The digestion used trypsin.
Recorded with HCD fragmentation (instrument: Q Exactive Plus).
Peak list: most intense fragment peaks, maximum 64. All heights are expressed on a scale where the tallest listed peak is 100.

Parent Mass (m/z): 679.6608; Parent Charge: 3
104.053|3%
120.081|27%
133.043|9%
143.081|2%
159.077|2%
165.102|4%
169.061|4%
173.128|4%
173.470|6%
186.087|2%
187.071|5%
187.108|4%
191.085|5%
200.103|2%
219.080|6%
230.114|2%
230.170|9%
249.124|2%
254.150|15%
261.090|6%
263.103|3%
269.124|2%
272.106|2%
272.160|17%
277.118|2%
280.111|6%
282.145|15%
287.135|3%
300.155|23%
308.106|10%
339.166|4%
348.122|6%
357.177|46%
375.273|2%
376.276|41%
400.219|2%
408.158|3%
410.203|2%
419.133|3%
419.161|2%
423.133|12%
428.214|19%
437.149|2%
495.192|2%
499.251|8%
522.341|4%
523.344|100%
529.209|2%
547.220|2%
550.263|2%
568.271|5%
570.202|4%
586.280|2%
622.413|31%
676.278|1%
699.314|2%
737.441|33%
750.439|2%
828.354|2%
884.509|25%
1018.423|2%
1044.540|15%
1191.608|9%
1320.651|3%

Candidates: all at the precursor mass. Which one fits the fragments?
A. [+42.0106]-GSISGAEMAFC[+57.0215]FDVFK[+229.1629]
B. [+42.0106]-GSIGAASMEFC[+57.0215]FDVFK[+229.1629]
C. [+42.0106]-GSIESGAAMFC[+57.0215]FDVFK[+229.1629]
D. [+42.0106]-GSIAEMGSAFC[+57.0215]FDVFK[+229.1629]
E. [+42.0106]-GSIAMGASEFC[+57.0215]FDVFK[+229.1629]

B, namely [+42.0106]-GSIGAASMEFC[+57.0215]FDVFK[+229.1629].

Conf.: almost certain, 99%
Fragment assignments:
- 523.344: y2
- 357.177: b4
- 376.276: y1
- 737.441: y4
- 622.413: y3
- 120.081: immonium F
- 884.509: y5
- 300.155: b3
- 428.214: b5
- 272.160: a3
- 1044.540: y6
- 282.145: b3-H2O
- 423.133: internal C[+57.0215]FD
- 308.106: internal FC[+57.0215]
- 230.170: tag ion
- 1191.608: y7
- 133.043: immonium C(cam)
- 499.251: b6
- 261.090: internal ME
- 348.122: internal SME
- 280.111: internal FC[+57.0215]-CO
- 219.080: internal SM
- 568.271: b7-H2O
- 187.071: b2
- 191.085: internal SM-CO
- 339.166: b4-H2O
- 169.061: b2-H2O
- 570.202: internal FC[+57.0215]FD
- 263.103: internal FD
- 408.158: internal MEF
- 104.053: immonium M
- 1320.651: y8
- 287.135: internal GAAS
- 249.124: internal EF-CO
- 586.280: b7
- 143.081: internal AA
- 200.103: internal GAA
- 159.077: a2
- 828.354: b9-H2O
- 230.114: internal AAS
- 410.203: b5-H2O
- 419.161: internal ASME
- 400.219: a5
- 699.314: b8-H2O
- 437.149: internal EFC[+57.0215]
- 495.192: internal SMEF
- 277.118: internal EF